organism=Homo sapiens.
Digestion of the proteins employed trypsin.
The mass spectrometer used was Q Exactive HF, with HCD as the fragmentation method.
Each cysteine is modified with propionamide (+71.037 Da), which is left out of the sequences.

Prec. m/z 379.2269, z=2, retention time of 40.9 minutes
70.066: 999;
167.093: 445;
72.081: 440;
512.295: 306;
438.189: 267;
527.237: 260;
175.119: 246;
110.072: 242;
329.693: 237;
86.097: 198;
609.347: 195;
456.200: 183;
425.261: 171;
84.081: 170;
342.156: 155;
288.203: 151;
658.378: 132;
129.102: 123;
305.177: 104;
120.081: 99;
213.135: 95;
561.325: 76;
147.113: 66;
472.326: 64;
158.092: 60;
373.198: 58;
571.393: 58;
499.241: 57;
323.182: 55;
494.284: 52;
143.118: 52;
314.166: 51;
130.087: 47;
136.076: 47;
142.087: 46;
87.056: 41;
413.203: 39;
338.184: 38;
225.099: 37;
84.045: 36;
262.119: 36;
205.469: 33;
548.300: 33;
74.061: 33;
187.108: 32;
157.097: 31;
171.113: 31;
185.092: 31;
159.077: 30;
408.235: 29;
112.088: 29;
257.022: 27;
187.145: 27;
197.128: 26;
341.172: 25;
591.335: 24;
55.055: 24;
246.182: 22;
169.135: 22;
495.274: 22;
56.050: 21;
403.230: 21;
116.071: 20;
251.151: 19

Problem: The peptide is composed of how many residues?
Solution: It contains 7 residues.

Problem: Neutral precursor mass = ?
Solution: A neutral mass of 756.439 Da follows from (m/z − 1.00728) × 2.

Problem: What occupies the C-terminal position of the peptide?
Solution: K, that is, lysine.

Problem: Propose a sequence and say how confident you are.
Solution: VPSEVVK, probability 0.90

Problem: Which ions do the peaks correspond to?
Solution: imm(P) (70.07) | imm(V) (72.08) | y6^2 (329.69) | imm(K-NH3) (84.08) | y6 (658.38) | y1-H2O (129.10) | y5 (561.33) | y1 (147.11) | y1-NH3 (130.09) | b4 (413.20) | imm(E-H2O) (84.05) | b2 (197.13) | y2 (246.18) | a2 (169.14)

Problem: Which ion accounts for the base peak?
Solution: mz=70.066; ion=imm(P); description=the immonium ion of proline

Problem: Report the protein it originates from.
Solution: Mitochondrial S-adenosylmethionine carrier protein (SLC25A26, Q70HW3), residues 107 to 113.